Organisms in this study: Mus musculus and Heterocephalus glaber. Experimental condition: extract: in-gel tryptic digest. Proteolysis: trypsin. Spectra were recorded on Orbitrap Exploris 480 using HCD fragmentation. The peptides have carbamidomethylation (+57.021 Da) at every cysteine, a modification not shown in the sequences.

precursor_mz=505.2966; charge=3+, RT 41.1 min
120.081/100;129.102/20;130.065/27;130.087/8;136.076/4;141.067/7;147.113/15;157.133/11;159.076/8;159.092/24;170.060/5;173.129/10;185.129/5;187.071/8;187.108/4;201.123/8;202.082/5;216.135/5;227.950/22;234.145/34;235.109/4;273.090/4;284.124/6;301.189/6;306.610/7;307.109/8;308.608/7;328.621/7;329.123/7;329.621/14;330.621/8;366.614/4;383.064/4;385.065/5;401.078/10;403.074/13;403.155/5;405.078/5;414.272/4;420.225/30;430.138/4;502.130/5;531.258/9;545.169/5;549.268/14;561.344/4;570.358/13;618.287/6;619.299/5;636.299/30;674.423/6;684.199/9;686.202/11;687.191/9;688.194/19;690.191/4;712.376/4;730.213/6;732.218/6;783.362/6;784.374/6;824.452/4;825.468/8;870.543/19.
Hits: {"NSSNLKPVLFIGPK": "near certain"}
Modifications: none
Elemental formula: C70H116N18O19
Theoretical neutral mass: 1512.8664 Da
Share of listed intensity explained: 28%
Bonds covered: 8 of 13
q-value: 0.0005
Protein: Saccharopine dehydrogenase-like oxidoreductase (Sccpdh, G5ALP8)
Location: 215-228
Species: Heterocephalus glaber
Stretches of unproven order: N1-S2, S3-N4, L5-K6, P7-V8, G12-P13
Interpreted peaks: imm F 120.081 | y1-H2O 129.102 | y1-NH3 130.087 | y1 147.113 | b2 202.082 | y3 301.189 | b4 403.155 | y4 414.272 | y5 561.344 | y6 674.423 | y8 870.543